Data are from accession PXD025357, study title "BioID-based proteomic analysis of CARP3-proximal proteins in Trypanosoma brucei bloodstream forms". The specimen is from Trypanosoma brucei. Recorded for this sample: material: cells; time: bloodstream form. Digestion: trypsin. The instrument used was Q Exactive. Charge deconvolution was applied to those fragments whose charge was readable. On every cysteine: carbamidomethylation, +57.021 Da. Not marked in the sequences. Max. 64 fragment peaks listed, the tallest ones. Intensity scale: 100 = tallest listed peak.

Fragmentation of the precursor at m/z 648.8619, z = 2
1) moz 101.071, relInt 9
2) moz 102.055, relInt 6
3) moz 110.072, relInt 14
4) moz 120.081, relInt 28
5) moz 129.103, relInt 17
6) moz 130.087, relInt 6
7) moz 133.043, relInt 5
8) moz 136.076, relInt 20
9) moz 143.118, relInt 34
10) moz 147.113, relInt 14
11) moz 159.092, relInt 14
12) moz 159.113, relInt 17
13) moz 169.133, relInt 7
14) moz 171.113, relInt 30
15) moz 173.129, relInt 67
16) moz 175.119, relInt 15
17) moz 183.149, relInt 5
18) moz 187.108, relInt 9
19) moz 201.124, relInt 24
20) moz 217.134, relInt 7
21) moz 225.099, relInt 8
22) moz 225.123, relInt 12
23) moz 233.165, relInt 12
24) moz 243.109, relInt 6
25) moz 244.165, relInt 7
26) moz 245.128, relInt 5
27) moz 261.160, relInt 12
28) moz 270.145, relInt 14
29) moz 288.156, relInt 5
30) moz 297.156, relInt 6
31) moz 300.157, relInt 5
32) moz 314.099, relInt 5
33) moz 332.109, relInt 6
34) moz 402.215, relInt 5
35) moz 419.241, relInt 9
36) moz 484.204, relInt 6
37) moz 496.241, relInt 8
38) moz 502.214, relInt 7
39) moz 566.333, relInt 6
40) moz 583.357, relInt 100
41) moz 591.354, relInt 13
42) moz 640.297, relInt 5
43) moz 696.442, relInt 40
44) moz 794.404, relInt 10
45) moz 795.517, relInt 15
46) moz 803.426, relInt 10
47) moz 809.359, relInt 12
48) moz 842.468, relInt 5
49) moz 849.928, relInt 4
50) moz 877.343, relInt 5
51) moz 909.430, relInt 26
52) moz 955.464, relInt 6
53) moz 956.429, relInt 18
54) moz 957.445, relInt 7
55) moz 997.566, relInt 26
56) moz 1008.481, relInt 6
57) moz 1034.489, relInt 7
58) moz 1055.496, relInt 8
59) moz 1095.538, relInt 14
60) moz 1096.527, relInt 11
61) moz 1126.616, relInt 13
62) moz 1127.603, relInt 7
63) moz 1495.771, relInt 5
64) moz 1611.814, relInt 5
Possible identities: {"AVESDVLPPLTR": "high, 99%"}
Monoisotopic mass: 1295.7085 Da
Precursor error: +0.6 ppm
Intensity explained: 36%
Bonds covered: 6 of 11
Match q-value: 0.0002
Protein's organism: Trypanosoma brucei
Interpreted peaks:
1) moz 101.071, relInt 9, assignment ?
2) moz 102.055, relInt 6, assignment imm. E
3) moz 110.072, relInt 14, assignment ?
4) moz 120.081, relInt 28, assignment ?
5) moz 129.103, relInt 17, assignment ?
6) moz 130.087, relInt 6, assignment ?
7) moz 133.043, relInt 5, assignment ?
8) moz 136.076, relInt 20, assignment ?
9) moz 143.118, relInt 34, assignment a(2)
10) moz 147.113, relInt 14, assignment ?
11) moz 159.092, relInt 14, assignment ?
12) moz 159.113, relInt 17, assignment ?
13) moz 169.133, relInt 7, assignment ?
14) moz 171.113, relInt 30, assignment b(2)
15) moz 173.129, relInt 67, assignment ?
16) moz 175.119, relInt 15, assignment y(1)
17) moz 183.149, relInt 5, assignment ?
18) moz 187.108, relInt 9, assignment ?
19) moz 201.124, relInt 24, assignment ?
20) moz 217.134, relInt 7, assignment ?
21) moz 225.099, relInt 8, assignment ?
22) moz 225.123, relInt 12, assignment ?
23) moz 233.165, relInt 12, assignment ?
24) moz 243.109, relInt 6, assignment ?
25) moz 244.165, relInt 7, assignment ?
26) moz 245.128, relInt 5, assignment ?
27) moz 261.160, relInt 12, assignment ?
28) moz 270.145, relInt 14, assignment ?
29) moz 288.156, relInt 5, assignment ?
30) moz 297.156, relInt 6, assignment ?
31) moz 300.157, relInt 5, assignment b(3)
32) moz 314.099, relInt 5, assignment internal-ESD-18
33) moz 332.109, relInt 6, assignment internal-ESD
34) moz 402.215, relInt 5, assignment ?
35) moz 419.241, relInt 9, assignment ?
36) moz 484.204, relInt 6, assignment b(5)-18
37) moz 496.241, relInt 8, assignment ?
38) moz 502.214, relInt 7, assignment b(5)
39) moz 566.333, relInt 6, assignment y(5)-17
40) moz 583.357, relInt 100, assignment y(5)
41) moz 591.354, relInt 13, assignment ?
42) moz 640.297, relInt 5, assignment ?
43) moz 696.442, relInt 40, assignment y(6)
44) moz 794.404, relInt 10, assignment ?
45) moz 795.517, relInt 15, assignment y(7)
46) moz 803.426, relInt 10, assignment ?
47) moz 809.359, relInt 12, assignment ?
48) moz 842.468, relInt 5, assignment ?
49) moz 849.928, relInt 4, assignment ?
50) moz 877.343, relInt 5, assignment ?
51) moz 909.430, relInt 26, assignment ?
52) moz 955.464, relInt 6, assignment ?
53) moz 956.429, relInt 18, assignment ?
54) moz 957.445, relInt 7, assignment ?
55) moz 997.566, relInt 26, assignment y(9)
56) moz 1008.481, relInt 6, assignment ?
57) moz 1034.489, relInt 7, assignment ?
58) moz 1055.496, relInt 8, assignment ?
59) moz 1095.538, relInt 14, assignment ?
60) moz 1096.527, relInt 11, assignment ?
61) moz 1126.616, relInt 13, assignment y(10)
62) moz 1127.603, relInt 7, assignment ?
63) moz 1495.771, relInt 5, assignment ?
64) moz 1611.814, relInt 5, assignment ?